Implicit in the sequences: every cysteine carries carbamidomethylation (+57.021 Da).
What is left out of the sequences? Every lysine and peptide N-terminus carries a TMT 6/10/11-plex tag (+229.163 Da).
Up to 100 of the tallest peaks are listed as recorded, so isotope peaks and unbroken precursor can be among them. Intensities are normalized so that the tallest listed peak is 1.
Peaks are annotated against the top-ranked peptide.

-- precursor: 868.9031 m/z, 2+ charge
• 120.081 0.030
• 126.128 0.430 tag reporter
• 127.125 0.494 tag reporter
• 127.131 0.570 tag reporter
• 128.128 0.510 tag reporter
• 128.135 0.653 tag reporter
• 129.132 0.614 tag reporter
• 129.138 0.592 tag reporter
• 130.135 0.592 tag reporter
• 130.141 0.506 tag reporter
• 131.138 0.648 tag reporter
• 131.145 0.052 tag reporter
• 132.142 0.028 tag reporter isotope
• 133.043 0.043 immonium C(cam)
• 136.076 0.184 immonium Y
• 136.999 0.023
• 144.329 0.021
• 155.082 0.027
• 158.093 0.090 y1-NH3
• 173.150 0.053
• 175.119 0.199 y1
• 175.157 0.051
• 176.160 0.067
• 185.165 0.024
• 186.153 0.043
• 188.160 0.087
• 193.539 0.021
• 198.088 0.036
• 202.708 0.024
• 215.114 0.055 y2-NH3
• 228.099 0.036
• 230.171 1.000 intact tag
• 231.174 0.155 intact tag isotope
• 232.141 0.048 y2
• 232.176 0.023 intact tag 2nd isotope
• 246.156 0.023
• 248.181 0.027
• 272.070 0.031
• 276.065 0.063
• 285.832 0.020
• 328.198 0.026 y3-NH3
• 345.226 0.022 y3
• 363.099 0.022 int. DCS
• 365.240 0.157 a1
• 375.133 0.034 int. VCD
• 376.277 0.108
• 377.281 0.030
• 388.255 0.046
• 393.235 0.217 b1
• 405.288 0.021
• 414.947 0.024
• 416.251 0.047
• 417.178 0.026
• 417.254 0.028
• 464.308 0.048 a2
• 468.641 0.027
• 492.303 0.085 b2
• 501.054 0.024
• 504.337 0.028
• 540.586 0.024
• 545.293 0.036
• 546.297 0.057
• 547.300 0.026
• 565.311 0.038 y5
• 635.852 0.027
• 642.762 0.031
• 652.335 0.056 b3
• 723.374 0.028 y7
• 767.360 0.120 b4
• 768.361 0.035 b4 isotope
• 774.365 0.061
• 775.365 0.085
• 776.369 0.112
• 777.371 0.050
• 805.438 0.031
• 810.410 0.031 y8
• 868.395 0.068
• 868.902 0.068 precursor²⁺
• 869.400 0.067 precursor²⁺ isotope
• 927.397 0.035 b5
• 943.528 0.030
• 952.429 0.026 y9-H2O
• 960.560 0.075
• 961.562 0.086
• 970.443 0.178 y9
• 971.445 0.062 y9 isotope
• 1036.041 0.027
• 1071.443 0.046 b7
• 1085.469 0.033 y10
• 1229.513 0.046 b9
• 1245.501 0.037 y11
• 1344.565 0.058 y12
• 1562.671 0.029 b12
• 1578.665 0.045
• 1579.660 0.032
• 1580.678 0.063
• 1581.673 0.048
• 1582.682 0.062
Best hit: YVCDCSGTGYLGR
Certainty: 99%
Molecular formula: C70[13C]4H114N19[15N]O24S2
Monoisotopic mass: 1735.7861 Da
Precursor error: +3.2 ppm
Share of listed intensity explained: 81%
Bond coverage: 12 of 12
Protein: Neurexin-1 (Nrxn1, Q9CS84)
Position in protein: 705-717
Neutral mass: 1735.792 Da
Order taken from the database: none

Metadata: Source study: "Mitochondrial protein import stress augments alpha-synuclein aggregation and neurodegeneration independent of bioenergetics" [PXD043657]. In terms of species, the sample is from Mus musculus. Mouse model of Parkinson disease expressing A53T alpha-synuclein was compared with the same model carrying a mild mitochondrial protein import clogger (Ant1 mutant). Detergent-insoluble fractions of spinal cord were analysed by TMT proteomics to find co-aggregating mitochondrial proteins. Protein cleavage by trypsin. Which instrument? Orbitrap Fusion Lumos.